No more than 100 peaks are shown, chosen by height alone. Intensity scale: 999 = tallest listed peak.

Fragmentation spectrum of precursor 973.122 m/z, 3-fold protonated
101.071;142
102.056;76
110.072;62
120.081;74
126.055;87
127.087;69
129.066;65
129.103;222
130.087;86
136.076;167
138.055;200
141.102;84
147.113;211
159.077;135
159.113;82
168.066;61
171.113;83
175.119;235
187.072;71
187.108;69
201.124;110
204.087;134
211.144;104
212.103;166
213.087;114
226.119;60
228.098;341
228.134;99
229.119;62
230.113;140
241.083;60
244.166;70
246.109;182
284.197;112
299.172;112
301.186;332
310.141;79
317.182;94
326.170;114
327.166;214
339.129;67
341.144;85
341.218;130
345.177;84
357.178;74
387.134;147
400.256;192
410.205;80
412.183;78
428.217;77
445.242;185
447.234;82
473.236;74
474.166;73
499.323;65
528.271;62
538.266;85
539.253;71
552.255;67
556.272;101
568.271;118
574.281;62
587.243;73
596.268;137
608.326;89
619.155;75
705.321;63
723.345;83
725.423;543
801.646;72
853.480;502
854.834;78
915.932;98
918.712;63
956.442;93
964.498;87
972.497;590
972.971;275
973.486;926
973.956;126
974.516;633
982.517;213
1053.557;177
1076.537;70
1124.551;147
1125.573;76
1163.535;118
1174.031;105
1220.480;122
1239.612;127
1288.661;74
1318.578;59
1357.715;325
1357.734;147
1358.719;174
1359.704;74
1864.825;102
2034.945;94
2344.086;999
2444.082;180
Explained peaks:
* 147.11 = y1 +K
* 244.17 = y2 +P
* 301.19 = y3 +G
* 400.26 = y4 +V
* 499.32 = y5 +V
* 725.42 = y7 +PE
* 853.48 = y9 +GA
* 982.52 = y10 +E
* 1053.56 = y11 +A
* 1239.61 = y13 +DA
* 2034.95 = y20
* 2344.09 = y23 +PPD
* 159.08 = b2 +TG
* 246.11 = b3 +S
* 345.18 = b4 +V
* 473.24 = b5 +Q
* 574.28 = b6 +T
* 1864.83 = b18
* 129.10 = y1-H2O
* 130.09 = y1-NH3
* 1163.54 = y23-H2O++
* 228.10 = b3-H2O
* 327.17 = b4-H2O
* 556.27 = b6-H2O
* 317.18 = a4
* 445.24 = a5
* 129.07 = int GA
* 159.11 = int SV-CO
* 187.07 = int DA
* 187.11 = int SV
* 201.12 = int DL-CO
* 212.10 = int QT-H2O
* 213.09 = int PD
* 226.12 = int GAP
* 228.13 = int VQ
* 229.12 = int DL
* 230.11 = int QT
* 310.14 = int PPD
* 326.17 = int PDL
* 357.18 = int VDAA
* 101.07 = imm(Q)
* 102.06 = imm(E)
Interpretation: TGSVQTPPDLESSEEVDAAEGAPEVVGPK and a sodium ion in place of a proton (+21.982 Da), position not fixed by the fragments - 0.90
Protein's organism: Homo sapiens

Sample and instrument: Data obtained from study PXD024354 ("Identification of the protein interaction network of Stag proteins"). Taxonomy: Homo sapiens. Recorded for this sample: strain: HCT116 RAD21-mAID-mClover OsTIR1; material: chromatin-bound protein immunoprecipitate. Enzyme: trypsin. Recorded on Q Exactive. Charge deconvolution was applied to those fragments whose charge was readable.